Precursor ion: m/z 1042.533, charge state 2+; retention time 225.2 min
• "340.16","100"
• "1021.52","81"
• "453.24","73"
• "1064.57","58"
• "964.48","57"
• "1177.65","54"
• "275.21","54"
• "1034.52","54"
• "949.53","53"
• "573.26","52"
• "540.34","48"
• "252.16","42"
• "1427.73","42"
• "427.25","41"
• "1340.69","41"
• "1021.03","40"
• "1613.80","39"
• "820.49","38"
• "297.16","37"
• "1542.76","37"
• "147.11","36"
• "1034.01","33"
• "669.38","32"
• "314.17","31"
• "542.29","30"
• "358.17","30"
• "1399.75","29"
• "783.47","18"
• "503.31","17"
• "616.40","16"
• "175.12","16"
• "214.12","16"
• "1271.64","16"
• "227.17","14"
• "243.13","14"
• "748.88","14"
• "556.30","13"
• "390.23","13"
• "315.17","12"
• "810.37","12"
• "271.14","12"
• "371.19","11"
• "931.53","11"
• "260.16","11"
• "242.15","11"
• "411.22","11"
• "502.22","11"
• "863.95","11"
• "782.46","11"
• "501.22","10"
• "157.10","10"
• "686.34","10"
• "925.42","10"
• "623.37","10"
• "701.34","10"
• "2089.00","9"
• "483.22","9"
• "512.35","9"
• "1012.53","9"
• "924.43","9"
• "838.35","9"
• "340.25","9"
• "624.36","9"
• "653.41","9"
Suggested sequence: [+43.0058]-LGGSLADSYLDEGFLLDKK [0.99]
Elemental formula: C93H146N22O32
Monoisotopic mass: 2083.0474 Da
Share of listed intensity explained: 57%
Bonds covered: 17 of 18
Protein match: T-complex protein 1 subunit beta (CCT2, P78371)
Precursor neutral mass: 2083.051 Da
Fragment matches:
- y1, 147.11
- y2, 275.21
- y3, 390.23
- y4, 503.31
- y5, 616.40
- y7, 820.49
- y8, 949.53
- y9, 1064.57
- y10, 1177.65
- y11, 1340.69
- y12, 1427.73
- y13, 1542.76
- y14, 1613.80
- y15(2+), 863.95
- y18(2+), 964.48
- b1, 157.10
- b2, 214.12
- b3, 271.14
- b4, 358.17
- b6, 542.29
- y8-H2O, 931.53
- b4-H2O, 340.16
- b5-H2O, 453.24
- p-NH3(2+), 1034.01
- internal LL, 227.17
- internal GGSL, 315.17
- p-NH3(2+)+i, 1034.52

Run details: The material is from Homo sapiens. The sample: material: glioblastoma cell line cells. Fragment ions were generated by HCD.